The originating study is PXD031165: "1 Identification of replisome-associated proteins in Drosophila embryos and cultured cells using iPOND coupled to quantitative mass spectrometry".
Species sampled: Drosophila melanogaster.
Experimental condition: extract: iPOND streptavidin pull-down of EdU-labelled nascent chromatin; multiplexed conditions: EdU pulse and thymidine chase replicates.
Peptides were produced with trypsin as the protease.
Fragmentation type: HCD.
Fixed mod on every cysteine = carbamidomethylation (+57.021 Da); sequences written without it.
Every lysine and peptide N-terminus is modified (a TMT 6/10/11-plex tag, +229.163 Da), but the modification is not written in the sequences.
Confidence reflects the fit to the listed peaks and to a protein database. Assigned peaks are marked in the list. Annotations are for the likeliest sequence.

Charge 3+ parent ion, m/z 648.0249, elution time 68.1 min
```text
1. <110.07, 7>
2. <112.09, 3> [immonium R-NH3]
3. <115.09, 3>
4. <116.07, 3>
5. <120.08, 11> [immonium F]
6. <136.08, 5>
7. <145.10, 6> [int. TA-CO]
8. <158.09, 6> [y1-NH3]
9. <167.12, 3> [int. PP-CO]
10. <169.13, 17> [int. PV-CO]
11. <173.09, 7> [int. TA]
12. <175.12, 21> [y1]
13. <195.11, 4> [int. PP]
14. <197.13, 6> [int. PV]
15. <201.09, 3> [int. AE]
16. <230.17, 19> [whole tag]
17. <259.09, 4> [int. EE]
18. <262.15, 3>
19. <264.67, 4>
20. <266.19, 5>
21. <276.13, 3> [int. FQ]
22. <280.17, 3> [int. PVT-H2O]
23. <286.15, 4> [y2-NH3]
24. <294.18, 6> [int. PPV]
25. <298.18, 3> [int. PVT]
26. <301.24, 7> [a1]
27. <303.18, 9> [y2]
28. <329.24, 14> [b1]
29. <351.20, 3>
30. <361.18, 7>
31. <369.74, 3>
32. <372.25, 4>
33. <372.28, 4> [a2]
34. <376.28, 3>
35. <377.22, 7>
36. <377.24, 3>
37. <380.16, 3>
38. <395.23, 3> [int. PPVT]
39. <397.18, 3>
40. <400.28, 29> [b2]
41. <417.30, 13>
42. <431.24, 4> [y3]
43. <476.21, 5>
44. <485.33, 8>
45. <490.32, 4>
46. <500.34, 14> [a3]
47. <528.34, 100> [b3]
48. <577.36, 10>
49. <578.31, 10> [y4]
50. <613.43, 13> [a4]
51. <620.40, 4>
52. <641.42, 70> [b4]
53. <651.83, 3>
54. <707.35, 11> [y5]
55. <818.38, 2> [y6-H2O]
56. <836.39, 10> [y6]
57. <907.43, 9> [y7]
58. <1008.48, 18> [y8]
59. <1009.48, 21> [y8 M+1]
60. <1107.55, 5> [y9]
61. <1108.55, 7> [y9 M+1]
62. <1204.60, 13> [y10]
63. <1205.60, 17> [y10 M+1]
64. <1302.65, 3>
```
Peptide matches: {"VAQLPPVTAEEFQQR": "very high"}
PTMs: only the fixed ones
Precursor error: +0.3 ppm
Share of listed intensity explained: 82%
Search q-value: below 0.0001
Protein match: LD10434p (Dmel\CG6769, Q9VX08)
Position in protein: 36-50
Protein's organism: Drosophila melanogaster
Neutral mass: 1941.053 Da
Stretches of unproven order: none